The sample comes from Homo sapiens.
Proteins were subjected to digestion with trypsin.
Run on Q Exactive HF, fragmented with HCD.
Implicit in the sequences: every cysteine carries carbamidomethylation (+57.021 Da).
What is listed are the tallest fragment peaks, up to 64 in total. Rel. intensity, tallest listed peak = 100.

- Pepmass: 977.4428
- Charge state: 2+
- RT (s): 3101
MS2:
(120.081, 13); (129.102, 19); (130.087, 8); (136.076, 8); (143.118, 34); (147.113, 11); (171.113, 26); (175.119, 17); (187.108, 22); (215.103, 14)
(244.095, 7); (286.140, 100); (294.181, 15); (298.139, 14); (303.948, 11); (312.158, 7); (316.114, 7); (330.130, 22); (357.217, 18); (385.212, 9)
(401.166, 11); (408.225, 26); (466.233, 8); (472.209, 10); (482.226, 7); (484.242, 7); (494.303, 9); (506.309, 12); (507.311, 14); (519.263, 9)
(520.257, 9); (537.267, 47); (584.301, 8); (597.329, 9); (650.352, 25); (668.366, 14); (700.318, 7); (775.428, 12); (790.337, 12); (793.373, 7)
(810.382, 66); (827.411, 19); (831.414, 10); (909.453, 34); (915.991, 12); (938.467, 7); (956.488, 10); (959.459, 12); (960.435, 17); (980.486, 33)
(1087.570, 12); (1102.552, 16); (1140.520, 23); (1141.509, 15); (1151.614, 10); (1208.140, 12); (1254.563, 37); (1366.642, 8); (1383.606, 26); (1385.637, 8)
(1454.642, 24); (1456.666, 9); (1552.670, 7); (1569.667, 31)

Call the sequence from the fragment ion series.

A precursor at m/z 977.4428 with charge 2+ means a neutral mass of 1952.871 Da.

y series from the C-terminal end, starting value H2O + H+ (19.018):
y1 147.113: +128.095 = K
y2 294.181: +147.068 = F
y3 408.225: +114.044 = N
y4 537.267: +129.042 = E
y5 650.352: +113.085 = L/I
y6 810.382: +160.030 = C(+57.02)
y7 909.453: +99.071 = V
y8 980.486: +71.033 = A
y9 1140.520: +160.034 = C(+57.02)
y10 1254.563: +114.043 = N
y11 1383.606: +129.043 = E
y12 1454.642: +71.036 = A
y13 1569.667: +115.025 = D
Remainder from the last y ion to MH+: 384.21 = a gap, not read here

Here is the b series, read from the N-terminus and starting from a proton (1.007):
b2 171.113: +170.106 = a gap that may be A + V, or G + L/I (this step gives no order)
b3 286.140: +115.027 = D
b4 385.212: +99.072 = V
b? 700.318: +315.106 = a gap that may be E + W (this step gives no order)

These singly charged ions give only part of the sequence: (170.106 Da)DVDAENCAVCLENFK. L is written for L/I.

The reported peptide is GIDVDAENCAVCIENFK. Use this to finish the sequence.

GI weighs 170.106, for the gap of 170.106.
The peptide's calculated mass is 1952.861 Da.

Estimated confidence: 99%
Peak assignments: 120.081 is imm F, 129.102 is y1-H2O, 130.087 is y1-NH3, 143.118 is a2, 147.113 is y1, 171.113 is b2, 187.108 is internal DV-CO, 215.103 is internal DV, 244.095 is internal EN, 286.140 is b3, 294.181 is y2, 316.114 is internal DAE, 330.130 is internal DVD, 357.217 is a4, 385.212 is b4, 401.166 is internal DVDA, 408.225 is y3, 482.226 is b5-H2O, 537.267 is y4, 650.352 is y5, 700.318 is b7, 810.382 is y6, 909.453 is y7, 980.486 is y8, 1140.520 is y9, 1254.563 is y10, 1383.606 is y11, 1454.642 is y12, 1569.667 is y13